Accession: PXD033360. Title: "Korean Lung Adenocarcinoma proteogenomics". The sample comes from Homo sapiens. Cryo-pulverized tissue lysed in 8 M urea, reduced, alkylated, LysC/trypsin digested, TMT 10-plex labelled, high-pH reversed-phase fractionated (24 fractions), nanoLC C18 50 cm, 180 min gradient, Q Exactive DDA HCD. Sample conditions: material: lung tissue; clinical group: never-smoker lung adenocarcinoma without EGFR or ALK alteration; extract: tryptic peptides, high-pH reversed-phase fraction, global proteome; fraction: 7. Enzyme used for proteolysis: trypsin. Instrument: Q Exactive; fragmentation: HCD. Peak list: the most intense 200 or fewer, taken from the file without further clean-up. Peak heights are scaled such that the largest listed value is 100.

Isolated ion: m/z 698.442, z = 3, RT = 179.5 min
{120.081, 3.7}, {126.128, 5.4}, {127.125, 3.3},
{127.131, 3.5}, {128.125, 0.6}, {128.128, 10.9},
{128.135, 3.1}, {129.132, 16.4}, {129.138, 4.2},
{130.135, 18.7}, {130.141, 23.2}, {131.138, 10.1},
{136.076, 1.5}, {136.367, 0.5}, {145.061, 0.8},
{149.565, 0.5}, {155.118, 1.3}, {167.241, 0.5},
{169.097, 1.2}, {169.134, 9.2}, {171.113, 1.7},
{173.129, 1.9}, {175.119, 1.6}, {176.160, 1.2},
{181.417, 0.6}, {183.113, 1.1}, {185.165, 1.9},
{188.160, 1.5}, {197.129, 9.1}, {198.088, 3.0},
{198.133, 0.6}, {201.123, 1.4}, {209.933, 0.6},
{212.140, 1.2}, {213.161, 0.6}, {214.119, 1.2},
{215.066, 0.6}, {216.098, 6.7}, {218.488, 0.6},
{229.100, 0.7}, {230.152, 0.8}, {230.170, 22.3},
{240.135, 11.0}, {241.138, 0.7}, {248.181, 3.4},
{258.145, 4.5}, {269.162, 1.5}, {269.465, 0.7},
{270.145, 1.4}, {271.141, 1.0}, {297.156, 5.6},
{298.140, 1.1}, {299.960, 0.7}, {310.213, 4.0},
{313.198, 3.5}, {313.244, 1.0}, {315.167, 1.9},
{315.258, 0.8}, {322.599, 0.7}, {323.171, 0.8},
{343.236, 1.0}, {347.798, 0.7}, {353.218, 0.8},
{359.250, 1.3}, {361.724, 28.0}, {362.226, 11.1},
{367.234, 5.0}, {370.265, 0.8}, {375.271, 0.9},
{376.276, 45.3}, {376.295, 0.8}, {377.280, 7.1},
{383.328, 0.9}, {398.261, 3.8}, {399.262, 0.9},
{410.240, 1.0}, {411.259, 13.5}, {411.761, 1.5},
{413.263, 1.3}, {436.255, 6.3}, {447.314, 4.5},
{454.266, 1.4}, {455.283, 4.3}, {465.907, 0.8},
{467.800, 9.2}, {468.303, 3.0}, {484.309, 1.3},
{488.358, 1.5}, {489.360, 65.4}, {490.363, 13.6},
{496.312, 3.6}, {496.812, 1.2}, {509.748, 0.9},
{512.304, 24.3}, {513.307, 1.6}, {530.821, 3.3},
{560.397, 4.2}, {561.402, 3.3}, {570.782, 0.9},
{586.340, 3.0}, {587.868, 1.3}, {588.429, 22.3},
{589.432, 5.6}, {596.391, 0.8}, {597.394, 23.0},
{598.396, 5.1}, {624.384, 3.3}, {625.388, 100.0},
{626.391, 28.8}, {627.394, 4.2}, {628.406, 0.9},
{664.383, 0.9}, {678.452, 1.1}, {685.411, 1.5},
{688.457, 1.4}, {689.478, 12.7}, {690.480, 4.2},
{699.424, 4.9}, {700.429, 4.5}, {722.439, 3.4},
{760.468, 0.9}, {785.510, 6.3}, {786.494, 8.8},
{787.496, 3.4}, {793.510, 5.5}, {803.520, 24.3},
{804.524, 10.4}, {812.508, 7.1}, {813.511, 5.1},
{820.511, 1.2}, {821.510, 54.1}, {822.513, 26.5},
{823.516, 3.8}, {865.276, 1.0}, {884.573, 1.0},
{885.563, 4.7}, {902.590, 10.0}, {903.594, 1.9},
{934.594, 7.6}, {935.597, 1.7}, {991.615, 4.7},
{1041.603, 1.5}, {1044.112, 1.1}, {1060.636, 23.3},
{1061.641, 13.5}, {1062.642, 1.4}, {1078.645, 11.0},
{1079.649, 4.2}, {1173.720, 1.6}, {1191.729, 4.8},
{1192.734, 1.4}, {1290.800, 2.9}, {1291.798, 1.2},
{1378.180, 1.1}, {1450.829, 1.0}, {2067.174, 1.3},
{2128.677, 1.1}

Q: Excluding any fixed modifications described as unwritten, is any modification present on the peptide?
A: The answer is yes: a TMT 6/10/11-plex tag on the N-terminus and a TMT 6/10/11-plex tag on K17.

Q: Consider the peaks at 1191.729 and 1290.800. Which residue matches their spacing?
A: With a residue mass of 99.068, valine (V) matches the gap of 99.071.

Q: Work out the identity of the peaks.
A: 126.128 (reporter), 127.125 (reporter), 127.131 (reporter), 128.125 (reporter), 128.128 (reporter), 128.135 (reporter), 129.132 (reporter), 129.138 (reporter), 130.135 (reporter), 130.141 (reporter), 131.138 (reporter), 145.061 (internal-GS), 169.134 (internal-PV-CO), 171.113 (internal-GI), 173.129 (internal-SL-CO), 183.113 (internal-SL-H2O), 185.165 (internal-VL-CO), 197.129 (internal-PV), 198.088 (internal-NT-H2O), 198.133 (internal-PV 13C), 201.123 (internal-SL), 213.161 (internal-VL), 214.119 (internal-VN), 216.098 (internal-NT), 230.170 (whole tag), 240.135 (internal-LGS-H2O), 241.138 (internal-LGS-H2O 13C), 258.145 (internal-LGS), 297.156 (internal-VNT-H2O), 310.213 (internal-IPV), 315.167 (internal-VNT), 359.250 (y1-NH3), 367.234 (internal-GIPV), 370.265 (a2), 376.276 (y1), 377.280 (y1 13C), 398.261 (b2), 399.262 (b2 13C), 454.266 (internal-PVLGS), 455.283 (b3), 484.309 (a4), 489.360 (y2), 490.363 (y2 13C), 512.304 (b4), 513.307 (b4 13C), 588.429 (y3), 589.432 (y3 13C), 597.394 (a5), 598.396 (a5 13C), 625.388 (b5), 626.391 (b5 13C), 627.394 (b5 13C2), 689.478 (y4), 690.480 (y4 13C), 722.439 (b6), 785.510 (y5-H2O), 786.494 (y5-NH3), 787.496 (y5-NH3 13C), 793.510 (a7), 803.520 (y5), 804.524 (y5 13C), 821.510 (b7), 822.513 (b7 13C), 823.516 (b7 13C2), 884.573 (y6-H2O), 885.563 (y6-NH3), 902.590 (y6), 903.594 (y6 13C), 934.594 (b8), 935.597 (b8 13C), 991.615 (b9), 1060.636 (b10-H2O), 1061.641 (b10-H2O 13C), 1062.642 (b10-H2O 13C2), 1078.645 (b10), 1079.649 (b10 13C), 1173.720 (b11-H2O), 1191.729 (b11), 1192.734 (b11 13C), 1290.800 (b12), 1291.798 (b12 13C)

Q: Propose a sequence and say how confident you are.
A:
1. [+229.1629]-PAGGIPVLGSLVNTVLK[+229.1629] (0.99)

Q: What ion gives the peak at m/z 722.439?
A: For m/z 722.439, the assignment is b6: the first 6 residues (PAGGIP), charge 1+.